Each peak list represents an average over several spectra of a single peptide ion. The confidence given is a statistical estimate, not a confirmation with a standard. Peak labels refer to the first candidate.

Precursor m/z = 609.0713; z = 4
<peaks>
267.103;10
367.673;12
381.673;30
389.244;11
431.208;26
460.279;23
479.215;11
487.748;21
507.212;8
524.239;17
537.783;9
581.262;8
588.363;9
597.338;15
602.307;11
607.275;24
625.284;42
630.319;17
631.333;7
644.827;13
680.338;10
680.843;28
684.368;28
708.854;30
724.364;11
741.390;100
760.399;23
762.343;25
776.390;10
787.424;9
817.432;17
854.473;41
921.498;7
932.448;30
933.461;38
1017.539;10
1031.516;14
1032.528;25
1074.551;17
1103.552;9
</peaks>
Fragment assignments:
267.10: b_2
381.67: b_7++
389.24: y_3
431.21: b_8++
460.28: y_4
487.75: b_9++
524.24: b_5
537.78: y_10++
597.34: y_5
607.28: b_6-H2O
625.28: b_6
630.32: y_13++
644.83: b_13++
680.34: b_14++
680.84: y_14++
684.37: y_6
708.85: b_15++
724.36: y_7-NH3
741.39: y_7
762.34: b_7
854.47: y_8
1017.54: y_9
1074.55: y_10
Putative peptide: HETGVTHVLVTGGAGYIGSHATLR (99%)
Molecular formula: C106H169N33O33
Explained intensity: 69%

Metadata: The sample under study is from Zea mays. MS/MS fragmentation: CID.